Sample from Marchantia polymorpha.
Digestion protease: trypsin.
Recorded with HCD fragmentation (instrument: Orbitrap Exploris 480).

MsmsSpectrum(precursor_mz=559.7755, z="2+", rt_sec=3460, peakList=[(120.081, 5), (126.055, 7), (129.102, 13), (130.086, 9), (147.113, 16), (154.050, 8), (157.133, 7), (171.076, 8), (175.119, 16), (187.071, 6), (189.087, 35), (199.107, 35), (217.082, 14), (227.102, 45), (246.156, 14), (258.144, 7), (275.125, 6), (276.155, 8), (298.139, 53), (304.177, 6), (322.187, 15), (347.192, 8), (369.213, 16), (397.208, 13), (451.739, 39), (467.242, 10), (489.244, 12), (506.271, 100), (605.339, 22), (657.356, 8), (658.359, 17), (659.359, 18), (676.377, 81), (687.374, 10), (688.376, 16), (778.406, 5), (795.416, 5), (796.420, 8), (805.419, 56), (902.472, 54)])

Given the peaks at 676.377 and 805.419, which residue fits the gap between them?
Observed 129.042, residue mass 129.043, matched to glutamate (E).

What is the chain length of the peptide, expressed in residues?
A total of 10 residues.

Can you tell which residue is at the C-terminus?
The residue is arginine (R).

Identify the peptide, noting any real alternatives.
SEPEAVPSFR - 99%

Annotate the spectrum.
* 120.081 = F immonium
* 175.119 = y1
* 189.087 = a2
* 199.107 = int. EP-CO
* 217.082 = b2
* 227.102 = int. EP
* 298.139 = int. PEA
* 304.177 = y2-H2O
* 322.187 = y2
* 397.208 = int. PEAV
* 451.739 = y8++
* 489.244 = y4-NH3
* 506.271 = y4
* 605.339 = y5
* 676.377 = y6
* 805.419 = y7
* 902.472 = y8

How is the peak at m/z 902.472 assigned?
Ion: y8. m/z: 902.472. Corresponds to the last 8 residues (PEAVPSFR), charge 1+.

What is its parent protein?
non-specific serine/threonine protein kinase (AXG93_723s1140, A0A176VD17), residues 32 to 41.